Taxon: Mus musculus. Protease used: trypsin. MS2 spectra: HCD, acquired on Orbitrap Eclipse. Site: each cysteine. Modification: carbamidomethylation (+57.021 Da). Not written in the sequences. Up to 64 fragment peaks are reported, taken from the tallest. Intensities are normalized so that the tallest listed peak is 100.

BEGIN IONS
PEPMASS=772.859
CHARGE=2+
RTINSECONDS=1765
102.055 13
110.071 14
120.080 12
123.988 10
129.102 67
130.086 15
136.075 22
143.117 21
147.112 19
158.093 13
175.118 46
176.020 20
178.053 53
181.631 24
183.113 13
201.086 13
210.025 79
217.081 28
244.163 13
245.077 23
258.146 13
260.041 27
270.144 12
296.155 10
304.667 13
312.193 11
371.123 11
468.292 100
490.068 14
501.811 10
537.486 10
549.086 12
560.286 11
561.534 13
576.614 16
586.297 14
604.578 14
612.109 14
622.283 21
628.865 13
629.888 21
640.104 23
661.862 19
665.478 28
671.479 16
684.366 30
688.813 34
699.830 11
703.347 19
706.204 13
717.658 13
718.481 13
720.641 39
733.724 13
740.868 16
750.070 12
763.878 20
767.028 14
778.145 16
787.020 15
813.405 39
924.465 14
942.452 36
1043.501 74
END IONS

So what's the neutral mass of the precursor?
1543.703 Da, i.e. (m/z − 1.00728) × 2.

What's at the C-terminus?
R (arginine).

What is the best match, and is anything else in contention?
DESGLTEESEPPVR
Estimated confidence: near certain, 99%

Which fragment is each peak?
175.118 = y1, 468.292 = y4, 684.366 = y6, 813.405 = y7, 942.452 = y8, 1043.501 = y9, 245.077 = b2, 158.093 = y1-NH3, 371.123 = b4-H2O, 217.081 = a2, 258.146 = internal-SGL, 102.055 = imm. E